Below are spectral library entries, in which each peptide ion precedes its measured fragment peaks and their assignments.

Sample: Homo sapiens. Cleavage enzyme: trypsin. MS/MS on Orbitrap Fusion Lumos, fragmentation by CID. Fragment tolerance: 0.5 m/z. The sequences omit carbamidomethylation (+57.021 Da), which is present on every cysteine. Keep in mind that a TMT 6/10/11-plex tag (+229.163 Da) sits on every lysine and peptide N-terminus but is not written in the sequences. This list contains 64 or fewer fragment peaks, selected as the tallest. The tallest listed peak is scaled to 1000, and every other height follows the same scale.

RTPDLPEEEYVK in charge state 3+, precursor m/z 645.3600
#1 x 350.50, rel 1000, assignment b4++
#2 x 731.30, rel 573
#3 x 889.69, rel 458
#4 x 376.36, rel 427, assignment y1
#5 x 584.66, rel 385, assignment b8++
#6 x 475.32, rel 380, assignment y2
#7 x 520.11, rel 329, assignment b7++
#8 x 640.11, rel 288
#9 x 890.67, rel 285
#10 x 624.75, rel 279
#11 x 631.43, rel 250
#12 x 585.39, rel 249
#13 x 781.00, rel 231
#14 x 638.46, rel 228, assignment y3
#15 x 1237.74, rel 216
#16 x 1236.75, rel 213
#17 x 476.35, rel 208
#18 x 626.02, rel 203
#19 x 351.30, rel 185
#20 x 891.56, rel 181
#21 x 377.33, rel 171
#22 x 700.41, rel 164
#23 x 639.47, rel 161
#24 x 768.50, rel 160
#25 x 767.53, rel 154, assignment y4
#26 x 637.13, rel 153
#27 x 520.87, rel 147
#28 x 314.52, rel 141
#29 x 628.09, rel 140
#30 x 813.57, rel 139
#31 x 796.49, rel 136
#32 x 1123.65, rel 135
#33 x 406.95, rel 135, assignment b5++
#34 x 699.46, rel 131, assignment b4
#35 x 562.18, rel 129, assignment y7++
#36 x 897.55, rel 123
#37 x 571.47, rel 115
#38 x 1124.61, rel 109
#39 x 795.58, rel 105, assignment b5-NH3
#40 x 649.67, rel 100
#41 x 570.57, rel 100
#42 x 230.23, rel 100
#43 x 812.51, rel 97, assignment b5
#44 x 896.58, rel 95, assignment y5
#45 x 635.12, rel 92
#46 x 717.45, rel 91
#47 x 898.57, rel 90
#48 x 780.28, rel 88, assignment b11++
#49 x 621.85, rel 87
#50 x 769.52, rel 84
#51 x 635.92, rel 79
#52 x 880.87, rel 77
#53 x 618.71, rel 76, assignment y8++
#54 x 470.29, rel 74, assignment b2-NH3
#55 x 455.98, rel 70
#56 x 854.10, rel 68
#57 x 328.53, rel 68
#58 x 563.06, rel 65
#59 x 882.59, rel 64
#60 x 682.41, rel 64, assignment b4-NH3
#61 x 797.53, rel 63
#62 x 506.11, rel 63
#63 x 407.84, rel 61
#64 x 613.82, rel 60
Probability: 0.99